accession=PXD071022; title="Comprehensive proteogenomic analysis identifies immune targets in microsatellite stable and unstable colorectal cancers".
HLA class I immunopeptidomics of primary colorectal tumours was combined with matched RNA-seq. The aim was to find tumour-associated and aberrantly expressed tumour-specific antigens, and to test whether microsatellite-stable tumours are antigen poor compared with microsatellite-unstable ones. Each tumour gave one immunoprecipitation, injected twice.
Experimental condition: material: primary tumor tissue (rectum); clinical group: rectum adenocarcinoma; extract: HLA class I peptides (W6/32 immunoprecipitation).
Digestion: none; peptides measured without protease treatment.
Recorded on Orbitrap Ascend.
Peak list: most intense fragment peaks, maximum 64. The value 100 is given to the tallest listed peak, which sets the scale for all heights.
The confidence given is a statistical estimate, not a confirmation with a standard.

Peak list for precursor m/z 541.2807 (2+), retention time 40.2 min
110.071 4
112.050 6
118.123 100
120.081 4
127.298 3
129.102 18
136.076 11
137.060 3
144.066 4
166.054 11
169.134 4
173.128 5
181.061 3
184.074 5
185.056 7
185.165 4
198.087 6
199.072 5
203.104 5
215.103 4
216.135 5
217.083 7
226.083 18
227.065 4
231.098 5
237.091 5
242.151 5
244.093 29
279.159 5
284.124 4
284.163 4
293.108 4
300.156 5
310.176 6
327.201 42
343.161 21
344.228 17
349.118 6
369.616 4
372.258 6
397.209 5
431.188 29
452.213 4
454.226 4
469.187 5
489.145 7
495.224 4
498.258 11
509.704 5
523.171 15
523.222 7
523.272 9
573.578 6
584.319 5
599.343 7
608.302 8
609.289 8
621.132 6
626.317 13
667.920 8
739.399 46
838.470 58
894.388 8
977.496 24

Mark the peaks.
838.470 [y7] | 739.399 [y6] | 244.093 [b2] | 343.161 [b3] | 226.083 [b2-H2O] | 626.317 [y5] | 136.076 [imm Y] | 498.258 [y4] | 608.302 [y5-H2O] | 609.289 [y5-NH3] | 310.176 [y2] | 397.209 [y3] | 227.065 [b2-NH3]

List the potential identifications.
NEVIQTSKY
Conf.: 99%
Next best: none found

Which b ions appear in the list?
b2 and b3.

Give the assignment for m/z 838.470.
Peak m/z 838.470 -> y7: the last 7 residues (VIQTSKY), charge 1+.

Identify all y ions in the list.
y2, y3, y4, y5, y6 and y7.

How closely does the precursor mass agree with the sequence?
The error is +1.6 ppm relative to the theoretical m/z of 541.2798.